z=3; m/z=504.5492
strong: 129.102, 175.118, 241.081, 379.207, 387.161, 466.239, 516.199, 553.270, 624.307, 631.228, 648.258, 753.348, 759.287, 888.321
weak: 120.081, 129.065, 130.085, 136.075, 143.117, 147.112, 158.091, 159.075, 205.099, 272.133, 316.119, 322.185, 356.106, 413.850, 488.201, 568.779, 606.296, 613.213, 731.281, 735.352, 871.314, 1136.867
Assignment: RDDEDQEASSGFR
Reliability: 99%
Alternative assignments: n/a
Modified residues: none
Calculated mass: 1510.6284 Da
Precursor mass error: -1.8 ppm
Share of listed intensity explained: 77%
Cleavages seen: 11 of 12
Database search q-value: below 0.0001
Organism: Caenorhabditis elegans
Precursor neutral mass: 1510.626 Da
Residues whose order the peaks leave open: R1-D2
Peak identities:
m/z 120.081: imm(F)
m/z 158.091: y1-NH3
m/z 159.075: int AS
m/z 175.118: y1
m/z 272.133: b2
m/z 316.119: b5 2+
m/z 322.185: y2
m/z 379.207: y3
m/z 387.161: b3
m/z 466.239: y4
m/z 516.199: b4
m/z 553.270: y5
m/z 606.296: y6-H2O
m/z 613.213: b5-H2O
m/z 624.307: y6
m/z 631.228: b5
m/z 753.348: y7
m/z 759.287: b6
m/z 888.321: b7

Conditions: Organism: Caenorhabditis elegans. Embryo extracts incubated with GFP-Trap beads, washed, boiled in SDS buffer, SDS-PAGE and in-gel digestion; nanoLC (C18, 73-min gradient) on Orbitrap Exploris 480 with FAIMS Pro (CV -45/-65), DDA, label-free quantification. Recorded for this sample: material: embryos; treatment: heat stress (26 °C); extract: GFP-Trap immunoprecipitation. Peptides were produced with trypsin as the protease. Mass spectrometer Orbitrap Exploris 480, fragmentation HCD.